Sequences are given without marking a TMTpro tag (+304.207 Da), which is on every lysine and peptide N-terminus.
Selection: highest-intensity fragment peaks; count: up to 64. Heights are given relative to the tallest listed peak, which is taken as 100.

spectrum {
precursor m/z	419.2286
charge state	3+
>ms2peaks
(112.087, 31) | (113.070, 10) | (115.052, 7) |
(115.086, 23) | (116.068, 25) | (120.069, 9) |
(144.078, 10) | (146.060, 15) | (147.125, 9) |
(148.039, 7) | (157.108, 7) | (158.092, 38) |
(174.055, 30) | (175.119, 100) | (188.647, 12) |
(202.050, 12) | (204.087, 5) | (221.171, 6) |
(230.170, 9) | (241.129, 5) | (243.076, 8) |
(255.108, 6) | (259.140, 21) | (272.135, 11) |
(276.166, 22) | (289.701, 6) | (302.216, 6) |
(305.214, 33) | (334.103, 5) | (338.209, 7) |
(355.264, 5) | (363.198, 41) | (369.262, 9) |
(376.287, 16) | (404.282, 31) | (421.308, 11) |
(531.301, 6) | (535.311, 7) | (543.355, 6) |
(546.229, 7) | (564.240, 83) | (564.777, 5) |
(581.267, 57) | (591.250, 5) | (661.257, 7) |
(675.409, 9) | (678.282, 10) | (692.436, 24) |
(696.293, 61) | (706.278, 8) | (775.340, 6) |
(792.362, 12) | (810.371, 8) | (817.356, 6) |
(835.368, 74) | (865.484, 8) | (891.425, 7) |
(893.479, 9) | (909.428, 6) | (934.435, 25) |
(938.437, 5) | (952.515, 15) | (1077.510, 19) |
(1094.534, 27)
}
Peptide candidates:
* VRDW(+31.99)STR: 0.90
Modifications: dioxidation on W4
Precursor error: -0.1 ppm
Backbone bonds with an ion: 6 of 6
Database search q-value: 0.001
Taxon: Mus musculus
Observed mass: 1254.664 Da
Order not fixed by the main ion series: none
Annotated peaks: 175.119: y1 | 564.240: y4-17 | 835.368: y6-17 | 696.293: y5 | 581.267: y4 | 363.198: y3 | 158.092: y1-17 | 305.214: cleaved tag | 404.282: b1 | 112.087: immonium R-17 | 276.166: y2 | 259.140: y2-17 | 376.287: a1 | 272.135: int(RD) | 678.282: y5-18 | 893.479: b4 | 675.409: b3 | 865.484: a4 | 338.209: b3^2+ | 157.108: y1-18 | 543.355: b2-17 | 334.103: int(DW(+31.99))

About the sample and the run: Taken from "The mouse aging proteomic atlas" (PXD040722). Species sampled: Mus musculus. Conditions of this sample: strain: C57BL/6J; genotype: wild type; mixed in run: ages 6, 15, 24 and 30 months. Peptides were generated by digestion with trypsin. Mass spectrometer used: Orbitrap Fusion Lumos.